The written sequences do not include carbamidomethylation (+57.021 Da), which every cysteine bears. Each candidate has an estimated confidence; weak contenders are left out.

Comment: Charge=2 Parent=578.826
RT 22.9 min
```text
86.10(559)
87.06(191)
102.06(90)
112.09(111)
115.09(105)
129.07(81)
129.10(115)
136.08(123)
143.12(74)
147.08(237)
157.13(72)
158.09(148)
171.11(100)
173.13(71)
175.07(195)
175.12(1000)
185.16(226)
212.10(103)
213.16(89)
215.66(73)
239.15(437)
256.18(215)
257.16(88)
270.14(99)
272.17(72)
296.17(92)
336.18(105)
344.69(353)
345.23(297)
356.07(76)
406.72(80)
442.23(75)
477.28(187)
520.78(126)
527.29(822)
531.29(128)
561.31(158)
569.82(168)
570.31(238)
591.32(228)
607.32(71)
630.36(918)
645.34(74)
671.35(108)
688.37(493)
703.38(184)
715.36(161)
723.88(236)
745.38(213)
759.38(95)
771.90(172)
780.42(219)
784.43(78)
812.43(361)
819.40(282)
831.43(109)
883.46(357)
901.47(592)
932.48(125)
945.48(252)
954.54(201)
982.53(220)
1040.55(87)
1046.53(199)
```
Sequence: VRGVDVGEAVR - 99%
Monoisotopic mass: 1155.6360 Da
Share of listed intensity explained: 54%
Bonds covered: 7 of 10
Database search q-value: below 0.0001
From protein: Transaldolase (tal, Q0RH18)
Precursor neutral mass: 1155.637 Da
Residues the ladder does not order: V1-R2, G3-V4, G7-E8
Assignments: 102.06 [imm. E] | 112.09 [imm. R-NH3] | 143.12 [internal AV-CO] | 158.09 [y1-NH3+] | 171.11 [internal AV] | 175.12 [y1+] | 239.15 [b2-NH3+] | 256.18 [b2+] | 257.16 [y2-NH3+] | 296.17 [b3-NH3+] | 345.23 [y3+] | 406.72 [b8++] | 442.23 [b9++] | 520.78 [y10-NH3++] | 527.29 [b5+] | 531.29 [y5+] | 569.82 [precursor-H2O++] | 570.31 [precursor-NH3++] | 630.36 [y6+] | 745.38 [y7+] | 784.43 [a8+] | 812.43 [b8+] | 883.46 [b9+] | 901.47 [y9+] | 954.54 [a10+] | 982.53 [b10+] | 1040.55 [y10-NH3+]

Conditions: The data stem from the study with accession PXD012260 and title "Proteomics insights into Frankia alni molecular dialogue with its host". This sample is of Frankia alni ACN14a origin. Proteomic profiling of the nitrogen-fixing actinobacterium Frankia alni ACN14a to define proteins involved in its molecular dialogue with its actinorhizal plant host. Sample details: strain: ACN14a. Digestion of the proteins employed trypsin. For these measurements the instrument was Q Exactive.